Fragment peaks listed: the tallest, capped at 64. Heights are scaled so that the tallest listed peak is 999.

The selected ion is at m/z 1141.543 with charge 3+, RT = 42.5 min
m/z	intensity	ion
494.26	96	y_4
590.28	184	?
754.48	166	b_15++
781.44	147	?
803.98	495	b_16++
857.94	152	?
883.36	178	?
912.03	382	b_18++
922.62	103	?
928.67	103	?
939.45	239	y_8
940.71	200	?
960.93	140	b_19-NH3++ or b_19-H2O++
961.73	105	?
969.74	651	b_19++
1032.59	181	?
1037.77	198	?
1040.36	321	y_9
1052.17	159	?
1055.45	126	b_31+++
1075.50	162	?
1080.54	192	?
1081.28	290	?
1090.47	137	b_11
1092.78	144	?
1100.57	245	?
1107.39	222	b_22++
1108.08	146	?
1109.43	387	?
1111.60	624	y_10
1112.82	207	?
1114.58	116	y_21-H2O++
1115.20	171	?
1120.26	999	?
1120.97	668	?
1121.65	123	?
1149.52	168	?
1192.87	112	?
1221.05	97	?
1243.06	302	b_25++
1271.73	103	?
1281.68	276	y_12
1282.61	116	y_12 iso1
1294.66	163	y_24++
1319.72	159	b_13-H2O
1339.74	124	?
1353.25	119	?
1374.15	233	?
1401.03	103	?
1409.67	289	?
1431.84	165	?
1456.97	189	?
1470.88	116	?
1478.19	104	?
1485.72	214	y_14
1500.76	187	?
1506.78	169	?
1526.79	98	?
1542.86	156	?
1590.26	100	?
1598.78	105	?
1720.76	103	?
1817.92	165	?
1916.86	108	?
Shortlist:
1. AGVLAGHDNRVSC[Carbamidomethyl]LGVTDDGM[Oxidation]AVATGSWDSFLK (prob. 90%)
Theoretical neutral mass: 3421.6031 Da
Intensity explained: 37%
Residues the ladder does not order: A1-N9, R10-V11, S12-G15, T17-D18, G20-M21, G26-D29, S30-F31, L32-K33

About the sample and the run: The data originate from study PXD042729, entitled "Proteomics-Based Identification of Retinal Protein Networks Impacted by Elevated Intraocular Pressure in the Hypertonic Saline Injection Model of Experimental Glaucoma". Species of origin: Rattus norvegicus. Digestion of the proteins employed trypsin. Which instrument? LTQ Orbitrap Velos. Fragment masses are of low resolution, good to about 0.5 m/z.